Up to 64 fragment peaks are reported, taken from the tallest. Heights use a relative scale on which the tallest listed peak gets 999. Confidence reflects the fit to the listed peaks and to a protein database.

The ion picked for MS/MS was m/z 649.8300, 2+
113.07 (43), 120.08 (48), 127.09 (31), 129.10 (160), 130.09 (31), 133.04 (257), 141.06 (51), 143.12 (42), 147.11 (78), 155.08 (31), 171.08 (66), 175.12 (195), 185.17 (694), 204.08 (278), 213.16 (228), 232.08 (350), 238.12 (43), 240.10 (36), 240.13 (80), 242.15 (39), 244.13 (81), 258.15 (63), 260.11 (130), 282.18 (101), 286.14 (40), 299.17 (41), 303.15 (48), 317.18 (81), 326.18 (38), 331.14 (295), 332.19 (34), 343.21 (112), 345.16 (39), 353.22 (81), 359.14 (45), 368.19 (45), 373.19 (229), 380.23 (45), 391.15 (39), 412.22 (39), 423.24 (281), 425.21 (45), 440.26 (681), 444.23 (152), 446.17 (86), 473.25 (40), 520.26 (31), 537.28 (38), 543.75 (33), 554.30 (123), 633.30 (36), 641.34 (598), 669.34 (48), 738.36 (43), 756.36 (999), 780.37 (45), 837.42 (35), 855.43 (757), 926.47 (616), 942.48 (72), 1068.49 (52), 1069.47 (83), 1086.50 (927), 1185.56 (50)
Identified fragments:
ion	m/z
y1	175.12
y3	343.21
y4	440.26
y5	554.30
y6	641.34
y7	756.36
y8	855.43
y9	926.47
y10	1086.50
y10²⁺	543.75
y11	1185.56
b2	213.16
b3	373.19
b4	444.23
y3-NH3	326.18
y4-NH3	423.24
y5-NH3	537.28
y7-H2O	738.36
y8-H2O	837.42
y10-H2O	1068.49
y10-NH3	1069.47
a2	185.17
C[+57.0215]A-CO internal	204.08
C[+57.0215]A internal	232.08
VC[+57.0215] internal	260.11
AVD internal	286.14
VC[+57.0215]A internal	331.14
C[+57.0215]AVD internal	446.17
imm. C(cam)	133.04
Interpretation: LVC[+57.0215]AVDSNPPAR - moderate; else LVC[+57.0215]AVN[+0.9840]SNPPAR - very low
The fragments do not clearly separate these candidates.

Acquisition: Sample organism: Homo sapiens. Sample details: clinical group: histologically normal; time: adult; material: gallbladder; extract: basic reversed-phase peptide fractionation; method: basic reversed-phase fractionation, LTQ Orbitrap Elite; fraction: 05. Proteins were proteolysed with trypsin. The experiment used HCD for fragmentation.